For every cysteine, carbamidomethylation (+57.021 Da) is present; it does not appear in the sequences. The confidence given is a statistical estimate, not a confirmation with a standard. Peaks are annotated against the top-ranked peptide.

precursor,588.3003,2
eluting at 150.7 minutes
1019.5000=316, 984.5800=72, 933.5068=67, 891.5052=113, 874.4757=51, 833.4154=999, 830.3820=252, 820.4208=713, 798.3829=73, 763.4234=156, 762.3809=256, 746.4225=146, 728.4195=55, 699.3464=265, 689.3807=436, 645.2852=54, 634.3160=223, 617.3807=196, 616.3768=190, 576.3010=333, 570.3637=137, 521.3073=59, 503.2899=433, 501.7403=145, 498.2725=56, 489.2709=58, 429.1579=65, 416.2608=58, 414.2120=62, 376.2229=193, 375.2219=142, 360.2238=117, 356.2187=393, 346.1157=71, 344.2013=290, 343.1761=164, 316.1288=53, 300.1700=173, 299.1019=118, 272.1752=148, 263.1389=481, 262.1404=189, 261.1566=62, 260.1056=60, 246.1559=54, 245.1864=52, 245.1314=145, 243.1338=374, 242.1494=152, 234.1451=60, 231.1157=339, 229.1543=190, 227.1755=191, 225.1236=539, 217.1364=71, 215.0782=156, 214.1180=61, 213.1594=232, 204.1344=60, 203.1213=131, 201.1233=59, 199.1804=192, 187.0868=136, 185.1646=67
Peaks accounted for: y2 262.14; b2 343.18; y3 375.22; b3 414.21; y8-NH3^2+ 501.74; y4 503.29; y5 634.32; y6 762.38; y7 833.42; y8 1019.50
Candidates:
* (+43.01)-LWAQMQIDK - high, 99%
Mods: carbamylation on the N-terminus | Formula: C52H82N14O15S | Share of listed intensity explained: 24% | Protein match: Ran-binding protein 3 (RANBP3, Q9H6Z4) | Protein's organism: Homo sapiens

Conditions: The biological material was derived from Homo sapiens. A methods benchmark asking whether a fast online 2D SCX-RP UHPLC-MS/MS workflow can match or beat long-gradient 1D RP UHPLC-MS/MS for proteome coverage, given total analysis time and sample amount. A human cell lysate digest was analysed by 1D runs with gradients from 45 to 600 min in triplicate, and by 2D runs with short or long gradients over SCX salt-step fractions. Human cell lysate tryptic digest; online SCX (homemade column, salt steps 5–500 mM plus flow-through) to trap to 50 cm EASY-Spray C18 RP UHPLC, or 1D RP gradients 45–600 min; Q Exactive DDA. Sample details: run type: fraction series; material: cell lysate tryptic digest; method: 2D SCX-RP UHPLC-MS/MS, long gradients; fraction: SCX flow-through. Proteins were digested with trypsin. Fragment ions were generated by HCD.